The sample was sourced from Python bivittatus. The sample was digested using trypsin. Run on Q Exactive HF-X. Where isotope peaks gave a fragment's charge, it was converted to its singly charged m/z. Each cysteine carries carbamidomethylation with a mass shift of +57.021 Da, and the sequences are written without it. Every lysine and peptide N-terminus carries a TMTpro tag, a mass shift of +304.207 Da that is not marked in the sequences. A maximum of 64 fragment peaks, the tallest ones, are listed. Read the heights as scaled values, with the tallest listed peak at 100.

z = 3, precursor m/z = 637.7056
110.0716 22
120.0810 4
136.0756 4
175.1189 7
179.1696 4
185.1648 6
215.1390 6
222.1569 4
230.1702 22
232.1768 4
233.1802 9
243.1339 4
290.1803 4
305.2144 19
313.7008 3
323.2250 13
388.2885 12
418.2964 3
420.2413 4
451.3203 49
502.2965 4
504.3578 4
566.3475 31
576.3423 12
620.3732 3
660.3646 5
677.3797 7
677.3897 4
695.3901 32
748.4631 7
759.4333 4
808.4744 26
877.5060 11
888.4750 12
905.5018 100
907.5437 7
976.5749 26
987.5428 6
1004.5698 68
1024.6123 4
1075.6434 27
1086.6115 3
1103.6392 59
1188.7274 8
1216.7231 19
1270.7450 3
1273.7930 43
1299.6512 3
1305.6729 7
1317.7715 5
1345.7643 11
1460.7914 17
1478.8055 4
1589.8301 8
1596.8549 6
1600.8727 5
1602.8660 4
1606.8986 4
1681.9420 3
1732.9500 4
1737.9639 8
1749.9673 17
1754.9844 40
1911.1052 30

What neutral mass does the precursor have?
A neutral mass of 1910.095 Da follows from (m/z − 1.00728) × 3.

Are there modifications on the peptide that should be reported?
No reportable modification.

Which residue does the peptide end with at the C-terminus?
K, lysine.

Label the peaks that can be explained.
m/z 451.3203: y1
m/z 566.3475: y2
m/z 695.3901: y3
m/z 808.4744: y4
m/z 907.5437: y5
m/z 576.3423: b2
m/z 677.3897: b3
m/z 905.5018: b5
m/z 1004.5698: b6
m/z 1103.6392: b7
m/z 1216.7231: b8
m/z 1345.7643: b9
m/z 1460.7914: b10
m/z 677.3797: y3-H2O
m/z 1317.7715: y9-H2O
m/z 660.3646: b3-NH3
m/z 759.4333: b4-NH3
m/z 888.4750: b5-NH3
m/z 987.5428: b6-NH3
m/z 1086.6115: b7-NH3
m/z 877.5060: a5
m/z 976.5749: a6
m/z 1075.6434: a7
m/z 1188.7274: a8
m/z 1911.1052: parent
m/z 215.1390: internal-LE-CO
m/z 243.1339: internal-LE
m/z 305.2144: intact tag

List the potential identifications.
RDTVEVVLEDK [0.99]

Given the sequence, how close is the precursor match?
The m/z should be 637.7063 in theory, so the error is -1.1 ppm.